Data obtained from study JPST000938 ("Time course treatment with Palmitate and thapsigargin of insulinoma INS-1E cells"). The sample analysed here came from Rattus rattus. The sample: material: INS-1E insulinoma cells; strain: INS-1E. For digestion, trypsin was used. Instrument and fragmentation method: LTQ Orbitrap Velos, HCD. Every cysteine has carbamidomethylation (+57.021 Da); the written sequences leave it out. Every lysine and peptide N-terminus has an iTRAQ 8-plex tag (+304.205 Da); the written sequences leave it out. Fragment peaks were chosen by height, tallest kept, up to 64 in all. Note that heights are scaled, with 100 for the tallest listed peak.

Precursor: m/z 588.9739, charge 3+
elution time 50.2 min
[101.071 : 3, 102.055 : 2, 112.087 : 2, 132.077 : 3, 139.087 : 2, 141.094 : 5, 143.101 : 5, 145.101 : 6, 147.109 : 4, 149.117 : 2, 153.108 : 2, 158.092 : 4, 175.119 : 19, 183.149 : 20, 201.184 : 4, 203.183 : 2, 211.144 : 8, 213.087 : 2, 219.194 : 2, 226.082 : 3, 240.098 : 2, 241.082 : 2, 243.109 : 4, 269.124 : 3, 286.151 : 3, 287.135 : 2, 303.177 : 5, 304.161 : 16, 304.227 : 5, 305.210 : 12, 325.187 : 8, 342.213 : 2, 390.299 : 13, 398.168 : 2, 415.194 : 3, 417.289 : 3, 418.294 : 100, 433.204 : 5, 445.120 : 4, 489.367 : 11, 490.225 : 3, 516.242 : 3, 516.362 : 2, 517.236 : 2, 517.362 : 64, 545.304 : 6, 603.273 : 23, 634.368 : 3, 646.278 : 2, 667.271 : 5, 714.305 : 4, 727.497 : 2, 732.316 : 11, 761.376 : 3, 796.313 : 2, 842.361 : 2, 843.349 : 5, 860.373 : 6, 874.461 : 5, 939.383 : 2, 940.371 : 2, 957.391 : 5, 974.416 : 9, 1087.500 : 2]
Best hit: LVPLNQESM[+15.9949]EER - 99%
Chemical formula: C67[13C]7H125N20[15N]O26S; Calculated monoisotopic mass: 1763.9031 Da; Error: -1.8 ppm; Intensity explained: 75%; Backbone bonds with an ion: 8 of 11; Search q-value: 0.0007; Order not fixed by the main ion series: P3-L4, N5-Q6, S8-M9
Peak annotations:
b1: 418.294
b2: 517.362
y5-CH4SO: 603.273
internal-PL-CO: 183.149
y1: 175.119
y2: 304.161
a1: 390.299
intact tag: 305.210
y6-CH4SO: 732.316
a2: 489.367
y8-CH4SO: 974.416
internal-PL: 211.144
internal-PLN: 325.187
y7-CH4SO: 860.373
y3: 433.204
y5: 667.271
y1-NH3: 158.092
internal-NQ: 243.109
y3-H2O: 415.194
y4-CH4SO: 516.242
Imm-Q: 101.071
y2-H2O: 286.151
b4: 727.497
y2-NH3: 287.135
y6: 796.313
Imm-E: 102.055
y9-CH4SO: 1087.500
Imm-R-NH3: 112.087